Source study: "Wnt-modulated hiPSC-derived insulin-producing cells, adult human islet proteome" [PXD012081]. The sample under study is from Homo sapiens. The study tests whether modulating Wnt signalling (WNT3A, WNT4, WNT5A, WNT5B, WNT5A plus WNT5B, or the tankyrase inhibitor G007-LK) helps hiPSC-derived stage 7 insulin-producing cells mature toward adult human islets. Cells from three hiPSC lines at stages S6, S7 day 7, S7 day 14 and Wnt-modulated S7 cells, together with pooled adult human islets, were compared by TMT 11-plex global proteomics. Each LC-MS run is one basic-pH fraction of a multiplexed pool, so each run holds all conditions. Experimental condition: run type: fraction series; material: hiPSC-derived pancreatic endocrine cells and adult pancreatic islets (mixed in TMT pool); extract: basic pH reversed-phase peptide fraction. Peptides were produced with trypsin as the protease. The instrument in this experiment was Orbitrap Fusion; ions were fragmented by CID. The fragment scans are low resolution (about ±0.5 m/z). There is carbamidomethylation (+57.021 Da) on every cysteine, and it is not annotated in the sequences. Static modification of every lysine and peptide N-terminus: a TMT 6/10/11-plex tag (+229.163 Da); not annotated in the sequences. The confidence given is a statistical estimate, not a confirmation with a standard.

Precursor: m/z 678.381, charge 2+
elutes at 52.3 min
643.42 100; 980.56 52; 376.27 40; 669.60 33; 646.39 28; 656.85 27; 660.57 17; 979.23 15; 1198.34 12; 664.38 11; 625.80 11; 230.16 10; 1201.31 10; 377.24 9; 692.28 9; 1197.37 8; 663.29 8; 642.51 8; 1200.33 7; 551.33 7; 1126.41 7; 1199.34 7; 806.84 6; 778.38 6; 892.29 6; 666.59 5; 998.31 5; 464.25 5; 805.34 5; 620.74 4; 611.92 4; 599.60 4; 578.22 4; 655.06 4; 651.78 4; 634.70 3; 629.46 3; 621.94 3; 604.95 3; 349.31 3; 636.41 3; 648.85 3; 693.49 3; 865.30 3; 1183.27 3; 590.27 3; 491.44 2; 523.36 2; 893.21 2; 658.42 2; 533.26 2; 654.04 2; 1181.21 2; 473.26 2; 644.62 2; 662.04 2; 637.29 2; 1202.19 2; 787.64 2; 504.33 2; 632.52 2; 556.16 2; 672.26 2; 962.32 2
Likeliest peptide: FSSINSDK (confidence 99%)
Elemental formula: C54[13C]8H100N12[15N]2O19 | Theoretical neutral mass: 1354.7498 Da | Matched intensity: 39% | Cleavages seen: 7 of 7 | Protein match: Synergin gamma (SYNRG, Q9UMZ2) | Position in protein: 784-791 | Taxon: Homo sapiens | Precursor neutral mass: 1354.747 Da
Fragment annotation:
- 376.27: y(1)
- 491.44: y(2)
- 578.22: y(3)
- 692.28: y(4)
- 377.24: b(1)
- 464.25: b(2)
- 551.33: b(3)
- 664.38: b(4)
- 778.38: b(5)
- 980.56: b(7)
- 473.26: y(2)-H2O
- 533.26: b(3)-H2O
- 646.39: b(4)-H2O
- 349.31: a(1)
- 523.36: a(3)
- 636.41: a(4)
- 669.60: precursor-H2O++